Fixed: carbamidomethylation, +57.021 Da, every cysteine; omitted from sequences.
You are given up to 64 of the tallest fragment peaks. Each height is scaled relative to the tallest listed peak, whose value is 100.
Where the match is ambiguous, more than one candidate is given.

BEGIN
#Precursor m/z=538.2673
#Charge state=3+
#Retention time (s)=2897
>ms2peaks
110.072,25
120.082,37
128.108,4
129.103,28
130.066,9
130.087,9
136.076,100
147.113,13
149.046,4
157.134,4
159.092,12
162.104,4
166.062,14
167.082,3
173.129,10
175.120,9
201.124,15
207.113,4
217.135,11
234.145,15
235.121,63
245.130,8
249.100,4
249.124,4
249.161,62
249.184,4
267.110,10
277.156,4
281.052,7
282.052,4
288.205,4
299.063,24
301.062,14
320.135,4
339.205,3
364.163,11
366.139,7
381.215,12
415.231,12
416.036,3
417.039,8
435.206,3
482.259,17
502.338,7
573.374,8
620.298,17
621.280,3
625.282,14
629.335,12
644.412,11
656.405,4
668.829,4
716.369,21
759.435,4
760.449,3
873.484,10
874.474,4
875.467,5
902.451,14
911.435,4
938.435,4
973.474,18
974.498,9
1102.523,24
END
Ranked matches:
1) LYPHEAWSFTFSK (confident)
Chemical formula: C79H105N17O20 | Mass error: +4.9 ppm | Source protein: Archaemetzincin-1 (AMZ1, Q400G9) | Protein positions: 183-195 | Organism: Homo sapiens | Order taken from the database: L1-Y2
Assignments:
  147.113 y1
  234.145 y2
  381.215 y3
  482.259 y4
  629.335 y5
  716.369 y6
  902.451 y7
  973.474 y8
  1102.523 y9
  620.298 y10++
  668.829 y11++
  277.156 b2
  129.103 y1-H2O
  130.087 y1-NH3
  249.161 a2
  235.121 internal PH
  249.100 internal HE-H2O
  249.124 internal FT
  267.110 internal HE
  364.163 internal PHE
  621.280 internal PHEAW
  110.072 H immonium
  120.082 F immonium
  136.076 Y immonium
  159.092 W immonium

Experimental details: In terms of species, the sample is from Homo sapiens. Fragmentation was carried out by HCD.